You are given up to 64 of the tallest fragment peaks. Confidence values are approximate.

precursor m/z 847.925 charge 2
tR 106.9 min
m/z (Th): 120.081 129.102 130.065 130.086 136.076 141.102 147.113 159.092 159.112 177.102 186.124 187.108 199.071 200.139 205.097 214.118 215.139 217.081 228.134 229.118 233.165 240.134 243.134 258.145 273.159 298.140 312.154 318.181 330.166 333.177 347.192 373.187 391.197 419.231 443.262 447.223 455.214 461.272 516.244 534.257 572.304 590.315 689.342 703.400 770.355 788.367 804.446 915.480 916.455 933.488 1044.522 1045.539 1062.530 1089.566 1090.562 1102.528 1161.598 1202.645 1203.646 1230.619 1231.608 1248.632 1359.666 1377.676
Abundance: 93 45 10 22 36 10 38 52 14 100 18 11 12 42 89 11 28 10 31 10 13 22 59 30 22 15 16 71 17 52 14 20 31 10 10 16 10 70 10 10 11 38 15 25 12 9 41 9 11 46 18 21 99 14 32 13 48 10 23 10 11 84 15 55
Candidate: GFIESVEETLEKGEK, 0.99
Molecular formula: C74H119N17O28
Matched intensity: 75%
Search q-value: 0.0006
Stretches of unproven order: G1-F2, G13-E14
Labelled peaks: a2 = 177.102; y9 = 1062.530; imm(F) = 120.081; b2 = 205.097; y11 = 1248.632; b3 = 318.181; y4 = 461.272; IE internal = 243.134; y12 = 1377.676; y3 = 333.177; y10 = 1161.598; y8 = 933.488; y1-H2O = 129.102; y7 = 804.446; y1 = 147.113; y5 = 590.315; y2-H2O = 258.145; TL internal = 215.139; y6 = 703.400; y1-NH3 = 130.086; y9-H2O = 1044.522; KG internal = 186.124; IES internal = 330.166; IES-H2O internal = 312.154; b4 = 447.223; y12-H2O = 1359.666; y12²⁺ = 689.342; SV-CO internal = 159.112; ES-H2O internal = 199.071; y11-NH3 = 1231.608; y5-H2O = 572.304; y8-NH3 = 916.455; SV internal = 187.108; y4-H2O = 443.262; b5-H2O = 516.244; VE internal = 229.118; b5 = 534.257; y11-H2O = 1230.619; ES internal = 217.081; a4 = 419.231; y8-H2O = 915.480

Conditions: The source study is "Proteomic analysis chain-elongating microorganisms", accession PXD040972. Sample details: organism: Clostridium kluyveri-dominated enrichment culture; material: cell pellet; medium: mineral medium. Peptides were produced with trypsin as the protease. Spectra from Q Exactive, fragmentation method HCD.